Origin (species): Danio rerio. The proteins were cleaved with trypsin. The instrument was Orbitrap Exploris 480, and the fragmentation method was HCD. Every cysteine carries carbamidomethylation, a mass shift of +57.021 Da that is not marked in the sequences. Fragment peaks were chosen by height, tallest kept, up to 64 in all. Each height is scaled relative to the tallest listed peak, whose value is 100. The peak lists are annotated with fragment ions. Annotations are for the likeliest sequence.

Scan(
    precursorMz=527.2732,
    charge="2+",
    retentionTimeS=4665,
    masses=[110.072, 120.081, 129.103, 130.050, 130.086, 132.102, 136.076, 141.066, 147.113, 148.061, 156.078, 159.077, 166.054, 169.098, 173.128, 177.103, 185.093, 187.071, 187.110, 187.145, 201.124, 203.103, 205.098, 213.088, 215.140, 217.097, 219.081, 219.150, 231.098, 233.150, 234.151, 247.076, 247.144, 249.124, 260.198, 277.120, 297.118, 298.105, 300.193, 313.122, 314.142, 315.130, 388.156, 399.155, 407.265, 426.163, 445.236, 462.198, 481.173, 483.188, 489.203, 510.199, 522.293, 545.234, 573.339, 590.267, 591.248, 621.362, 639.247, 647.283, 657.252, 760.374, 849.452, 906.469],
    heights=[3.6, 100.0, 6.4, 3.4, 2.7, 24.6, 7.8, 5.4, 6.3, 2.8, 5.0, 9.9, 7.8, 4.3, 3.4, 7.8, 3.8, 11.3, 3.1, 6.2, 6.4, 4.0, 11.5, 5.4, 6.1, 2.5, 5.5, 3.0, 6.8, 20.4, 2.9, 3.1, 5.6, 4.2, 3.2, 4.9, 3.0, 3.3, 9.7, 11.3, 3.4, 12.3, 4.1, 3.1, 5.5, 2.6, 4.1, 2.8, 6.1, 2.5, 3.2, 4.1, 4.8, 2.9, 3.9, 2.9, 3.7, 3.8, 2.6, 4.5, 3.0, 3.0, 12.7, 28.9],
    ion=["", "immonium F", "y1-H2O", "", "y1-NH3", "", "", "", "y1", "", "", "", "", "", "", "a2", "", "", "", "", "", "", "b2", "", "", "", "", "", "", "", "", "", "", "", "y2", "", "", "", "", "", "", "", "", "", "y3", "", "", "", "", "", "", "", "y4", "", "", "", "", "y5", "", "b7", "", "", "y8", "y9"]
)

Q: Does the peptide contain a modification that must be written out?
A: No reportable modification.

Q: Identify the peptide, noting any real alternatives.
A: FGGGNVDFLK [very high, 99%]